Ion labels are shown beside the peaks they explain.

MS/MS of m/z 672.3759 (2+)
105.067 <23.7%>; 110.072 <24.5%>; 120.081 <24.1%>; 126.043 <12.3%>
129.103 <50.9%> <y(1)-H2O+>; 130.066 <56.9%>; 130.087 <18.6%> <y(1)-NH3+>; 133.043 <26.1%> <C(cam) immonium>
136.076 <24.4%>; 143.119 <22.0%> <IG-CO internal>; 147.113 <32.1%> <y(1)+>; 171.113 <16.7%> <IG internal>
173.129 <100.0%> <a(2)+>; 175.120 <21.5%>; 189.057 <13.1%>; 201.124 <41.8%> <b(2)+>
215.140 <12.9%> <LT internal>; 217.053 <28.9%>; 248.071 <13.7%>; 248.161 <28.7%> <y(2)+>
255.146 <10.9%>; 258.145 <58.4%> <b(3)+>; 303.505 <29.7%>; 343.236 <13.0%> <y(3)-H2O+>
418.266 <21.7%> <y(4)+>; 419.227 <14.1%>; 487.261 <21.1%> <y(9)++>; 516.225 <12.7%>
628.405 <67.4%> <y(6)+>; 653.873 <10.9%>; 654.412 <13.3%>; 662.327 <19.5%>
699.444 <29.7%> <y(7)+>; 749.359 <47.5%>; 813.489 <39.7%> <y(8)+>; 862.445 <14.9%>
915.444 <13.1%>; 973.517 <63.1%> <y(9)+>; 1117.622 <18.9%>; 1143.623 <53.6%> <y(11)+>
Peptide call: SIGLC[Carbamidomethyl]NAPIGLTK
Chance of being right: 0.99
Modifications: carbamidomethylation on C5 | Chemical formula: C58H102N16O18S | Monoisotopic mass: 1342.7279 Da | Precursor mass error: +7.0 ppm | Explained intensity: 62% | Cleavages seen: 9 of 12 | Source protein: 6-phospho-beta-glucosidase (KB449_34555, A0ABT6TTD1) | Protein positions: 167-179 | Neutral mass: 1342.737 Da | Residues the ladder does not order: S1-I2, P8-I9, G10-L11

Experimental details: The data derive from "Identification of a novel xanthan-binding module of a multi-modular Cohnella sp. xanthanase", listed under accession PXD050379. The material is from Cohnella sp. Sample conditions: strain: 56 VKM B-36720; genome: JAZDQE000000000; material: culture supernatant (secretome); extract: in-gel tryptic digest. Enzyme: trypsin. Fragmentation was carried out by HCD, with Q Exactive HF as the instrument.